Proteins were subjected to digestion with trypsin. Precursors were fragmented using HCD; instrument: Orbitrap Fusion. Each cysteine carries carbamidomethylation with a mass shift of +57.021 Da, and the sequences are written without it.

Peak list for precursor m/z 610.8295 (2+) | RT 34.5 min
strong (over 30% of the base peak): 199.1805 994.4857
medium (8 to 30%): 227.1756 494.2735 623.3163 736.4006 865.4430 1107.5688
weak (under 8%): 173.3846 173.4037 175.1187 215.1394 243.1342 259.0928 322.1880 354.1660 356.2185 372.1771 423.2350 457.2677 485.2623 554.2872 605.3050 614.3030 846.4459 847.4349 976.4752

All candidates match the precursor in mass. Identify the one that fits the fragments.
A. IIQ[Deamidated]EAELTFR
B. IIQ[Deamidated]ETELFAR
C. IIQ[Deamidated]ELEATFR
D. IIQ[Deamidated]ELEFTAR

IIQ[Deamidated]ELEATFR, choice C.

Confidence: 99%
What each peak is:
- 175.1187: y1
- 322.1880: y2
- 423.2350: y3
- 494.2735: y4
- 623.3163: y5
- 736.4006: y6
- 865.4430: y7
- 994.4857: y8
- 1107.5688: y9
- 554.2872: y9^2
- 227.1756: b2
- 356.2185: b3
- 485.2623: b4
- 605.3050: y5-18
- 847.4349: y7-18
- 976.4752: y8-18
- 199.1805: a2
- 457.2677: a4
- 215.1394: int(IQ[Deamidated]-28)
- 243.1342: int(IQ[Deamidated])
- 259.0928: int(Q[Deamidated]E)
- 354.1660: int(IQ[Deamidated]E-18)
- 372.1771: int(IQ[Deamidated]E)